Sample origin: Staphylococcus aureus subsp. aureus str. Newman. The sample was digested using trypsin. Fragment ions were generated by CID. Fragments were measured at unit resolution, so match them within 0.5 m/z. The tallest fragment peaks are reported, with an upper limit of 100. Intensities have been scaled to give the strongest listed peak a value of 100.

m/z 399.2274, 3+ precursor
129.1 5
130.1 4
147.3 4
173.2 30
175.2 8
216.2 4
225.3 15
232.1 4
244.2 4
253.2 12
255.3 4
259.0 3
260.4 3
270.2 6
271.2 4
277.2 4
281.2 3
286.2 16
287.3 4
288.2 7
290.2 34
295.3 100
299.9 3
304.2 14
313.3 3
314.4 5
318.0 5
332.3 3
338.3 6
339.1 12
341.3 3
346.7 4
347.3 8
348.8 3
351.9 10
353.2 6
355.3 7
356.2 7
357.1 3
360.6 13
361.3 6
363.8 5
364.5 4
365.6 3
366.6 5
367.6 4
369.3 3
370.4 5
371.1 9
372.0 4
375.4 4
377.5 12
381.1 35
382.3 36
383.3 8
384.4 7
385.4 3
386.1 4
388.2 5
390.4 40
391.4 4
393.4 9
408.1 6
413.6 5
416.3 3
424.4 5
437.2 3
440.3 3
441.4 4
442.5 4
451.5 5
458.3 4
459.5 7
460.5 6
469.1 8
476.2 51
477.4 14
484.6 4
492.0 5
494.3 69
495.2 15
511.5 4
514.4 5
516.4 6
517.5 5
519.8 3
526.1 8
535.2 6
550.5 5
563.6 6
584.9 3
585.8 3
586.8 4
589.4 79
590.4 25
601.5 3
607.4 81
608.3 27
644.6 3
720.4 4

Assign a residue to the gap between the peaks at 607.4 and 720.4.
gap=113.0; residue=leucine or isoleucine (L/I); residue mass=113.1

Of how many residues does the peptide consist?
Residue count: 11.

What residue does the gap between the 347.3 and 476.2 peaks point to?
Subtraction gives 128.9, which matches the residue mass of glutamate (E) (129.0).

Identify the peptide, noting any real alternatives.
1. HLEGGIIESIK 0.98

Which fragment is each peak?
347.3 is y_3+ +SIK | 476.2 is y_4+ +E | 589.4 is y_5+ +I | 295.3 is y_5++ | 437.2 is b_4+ | 494.3 is b_5+ +G | 607.4 is b_6+ +I | 304.2 is b_6++ | 720.4 is b_7+ +I | 360.6 is b_7++ | 286.2 is y_5-H2O++ | 351.9 is y_6++ or b_7-H2O++ | 393.4 is precursor-H2O+++ | 477.4 is y_4+ isotope | 495.2 is b_5+ isotope | 590.4 is y_5+ isotope | 608.3 is b_6+ isotope

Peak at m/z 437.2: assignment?
That peak, m/z 437.2, is b_4+: the first 4 residues (HLEG), charge 1+.

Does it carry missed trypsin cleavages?
Missed cleavages: none.

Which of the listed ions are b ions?
b4, b5, b6 and b7.

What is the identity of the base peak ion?
m/z 295.3: y_5++, the last 5 residues (IESIK), charge 2+.